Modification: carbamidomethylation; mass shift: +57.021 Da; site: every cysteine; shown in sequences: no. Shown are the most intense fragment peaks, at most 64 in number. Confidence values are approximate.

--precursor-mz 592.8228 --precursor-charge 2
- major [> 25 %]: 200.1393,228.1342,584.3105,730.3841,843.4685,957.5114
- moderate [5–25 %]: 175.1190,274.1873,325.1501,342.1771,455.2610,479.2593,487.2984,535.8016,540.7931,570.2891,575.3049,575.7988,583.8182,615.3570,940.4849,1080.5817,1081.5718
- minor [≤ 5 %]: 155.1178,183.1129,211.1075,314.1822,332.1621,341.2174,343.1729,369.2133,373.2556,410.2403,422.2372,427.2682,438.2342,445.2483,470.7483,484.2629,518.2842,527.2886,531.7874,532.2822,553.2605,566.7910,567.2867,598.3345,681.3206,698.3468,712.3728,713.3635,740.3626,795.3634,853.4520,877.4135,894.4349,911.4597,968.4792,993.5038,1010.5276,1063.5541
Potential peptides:
- NLNLDQNVVR (0.99)
Mods: none
Theoretical neutral mass: 1183.6309 Da
Explained intensity: 88%
Order not shown by the fragments: none
Marked peaks:
175.12 → y_1+
274.19 → y_2+
373.26 → y_3+
487.30 → y_4+
615.36 → y_5+
730.38 → y_6+
843.47 → y_7+
422.24 → y_7++
957.51 → y_8+
479.26 → y_8++
535.80 → y_9++
228.13 → b_2+
342.18 → b_3+
455.26 → b_4+
570.29 → b_5+
698.35 → b_6+
911.46 → b_8+
1010.53 → b_9+
598.33 → y_5-NH3+
712.37 → y_6-H2O+
713.36 → y_6-NH3+
940.48 → y_8-NH3+
470.75 → y_8-NH3++
527.29 → y_9-NH3++
211.11 → b_2-NH3+
325.15 → b_3-NH3+
438.23 → b_4-NH3+
553.26 → b_5-NH3+
681.32 → b_6-NH3+
795.36 → b_7-NH3+
894.43 → b_8-NH3+
993.50 → b_9-NH3+
200.14 → a_2+
314.18 → a_3+
427.27 → a_4+
583.82 → precursor-H2O++
584.31 → precursor-NH3++
341.22 → int LNL

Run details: Acquired with HCD fragmentation. Sample: chemically synthesised peptides.